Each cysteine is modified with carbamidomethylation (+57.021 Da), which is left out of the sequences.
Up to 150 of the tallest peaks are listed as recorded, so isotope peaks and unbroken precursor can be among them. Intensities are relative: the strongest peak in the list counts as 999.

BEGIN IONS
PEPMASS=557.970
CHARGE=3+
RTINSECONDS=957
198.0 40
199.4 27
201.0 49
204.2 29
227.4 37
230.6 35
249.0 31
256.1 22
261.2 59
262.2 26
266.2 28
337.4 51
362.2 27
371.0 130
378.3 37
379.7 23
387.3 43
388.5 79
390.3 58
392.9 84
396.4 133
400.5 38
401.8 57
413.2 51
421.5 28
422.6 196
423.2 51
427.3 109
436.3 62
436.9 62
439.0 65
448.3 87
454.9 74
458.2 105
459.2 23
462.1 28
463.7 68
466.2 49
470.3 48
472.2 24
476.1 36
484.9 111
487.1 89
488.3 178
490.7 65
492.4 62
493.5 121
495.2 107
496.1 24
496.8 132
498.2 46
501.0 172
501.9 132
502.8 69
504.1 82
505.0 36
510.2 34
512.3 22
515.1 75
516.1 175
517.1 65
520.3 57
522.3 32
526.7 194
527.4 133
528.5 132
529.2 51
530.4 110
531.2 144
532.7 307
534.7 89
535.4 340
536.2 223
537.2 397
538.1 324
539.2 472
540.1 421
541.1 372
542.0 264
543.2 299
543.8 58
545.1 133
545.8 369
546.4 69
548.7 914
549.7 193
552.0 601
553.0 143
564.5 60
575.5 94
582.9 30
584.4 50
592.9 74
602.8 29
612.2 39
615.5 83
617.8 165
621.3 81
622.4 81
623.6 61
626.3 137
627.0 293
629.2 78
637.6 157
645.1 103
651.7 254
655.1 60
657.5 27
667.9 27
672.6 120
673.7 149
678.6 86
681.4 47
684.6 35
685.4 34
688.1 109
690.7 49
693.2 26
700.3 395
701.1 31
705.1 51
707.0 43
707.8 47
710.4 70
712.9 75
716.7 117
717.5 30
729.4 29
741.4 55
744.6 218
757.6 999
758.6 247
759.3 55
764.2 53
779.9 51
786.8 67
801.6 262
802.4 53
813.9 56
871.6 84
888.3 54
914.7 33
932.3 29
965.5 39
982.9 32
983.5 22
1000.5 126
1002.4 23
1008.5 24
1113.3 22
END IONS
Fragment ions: 757.6 is y_13 2+ | 552.0 is precursor-H2O 3+ | 539.2 is y_14 3+ | 700.3 is y_12 2+ | 801.6 is y_7 | 488.3 is y_4 | 501.0 is b_9 2+ | 626.3 is y_11 2+ | 1000.5 is b_9 | 672.6 is y_6 | 427.3 is b_8-H2O 2+ | 458.2 is y_8 2+ | 871.6 is b_8 | 802.4 is y_7 M+1 | 914.7 is y_8
Proposed peptide: GTDFSHILEIADLLK
Match confidence: 99%
Runners-up: none found
Calculated mass: 1670.8879 Da
Explained intensity: 23%
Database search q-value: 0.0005
Stretches of unproven order: S5-I7, I10-A11, D12-K15

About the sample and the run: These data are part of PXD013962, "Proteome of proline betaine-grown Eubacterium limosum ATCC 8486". Sampled organism(s): Eubacterium limosum. Conditions of this sample: strain: ATCC 8486; material: cells; medium: defined medium with 50 mM proline betaine; treatment: growth substrate proline betaine. The proteins were cleaved with trypsin. For these measurements the instrument was Orbitrap Fusion. Fragments were measured at unit resolution, so match them within 0.5 m/z.